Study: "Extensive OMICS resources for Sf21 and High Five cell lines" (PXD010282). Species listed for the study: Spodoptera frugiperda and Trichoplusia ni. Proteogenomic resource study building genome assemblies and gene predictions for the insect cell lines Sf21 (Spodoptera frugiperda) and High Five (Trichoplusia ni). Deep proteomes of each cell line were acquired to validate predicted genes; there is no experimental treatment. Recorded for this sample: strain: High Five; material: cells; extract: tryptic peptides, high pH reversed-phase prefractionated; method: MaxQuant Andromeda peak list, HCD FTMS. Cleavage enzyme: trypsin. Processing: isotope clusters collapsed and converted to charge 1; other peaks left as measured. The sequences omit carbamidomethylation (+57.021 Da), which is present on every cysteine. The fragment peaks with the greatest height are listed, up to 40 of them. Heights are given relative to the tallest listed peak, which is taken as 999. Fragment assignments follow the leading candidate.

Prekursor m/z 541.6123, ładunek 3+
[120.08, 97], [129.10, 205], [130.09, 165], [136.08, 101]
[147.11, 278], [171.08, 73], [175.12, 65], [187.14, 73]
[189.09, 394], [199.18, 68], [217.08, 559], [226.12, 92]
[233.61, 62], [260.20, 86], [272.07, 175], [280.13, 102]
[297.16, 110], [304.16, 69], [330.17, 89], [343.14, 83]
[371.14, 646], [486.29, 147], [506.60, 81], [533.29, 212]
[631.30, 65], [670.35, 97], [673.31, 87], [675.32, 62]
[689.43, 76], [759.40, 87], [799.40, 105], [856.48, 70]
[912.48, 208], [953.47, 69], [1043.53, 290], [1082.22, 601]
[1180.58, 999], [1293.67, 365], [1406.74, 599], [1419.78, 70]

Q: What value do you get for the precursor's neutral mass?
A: 1621.815 Da, found by subtracting 1.00728 from the m/z and multiplying the difference by 3.

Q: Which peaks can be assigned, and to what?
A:
| m/z | ion |
|---|---|
| 147.11 | y1 |
| 260.20 | y2 |
| 533.29 | y5 |
| 670.35 | y6 |
| 799.40 | y7 |
| 912.48 | y8 |
| 1043.53 | y9 |
| 1180.58 | y10 |
| 1293.67 | y11 |
| 1406.74 | y12 |
| 217.08 | b2 |
| 330.17 | b3 |
| 953.47 | b8 |
| 129.10 | y1-H2O |
| 130.09 | y1-NH3 |
| 759.40 | y13-H2O^2+ |
| 673.31 | b12-H2O^2+ |
| 189.09 | a2 |

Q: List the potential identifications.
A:
  SELLHMLEHGESLK (very strong, 99%)

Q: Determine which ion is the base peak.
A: Peak m/z 1180.58 -> y10: the last 10 residues (HMLEHGESLK), charge 1+.

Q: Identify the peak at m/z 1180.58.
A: The peak at m/z 1180.58 is assigned to y10, which represents the last 10 residues (HMLEHGESLK), charge 1+.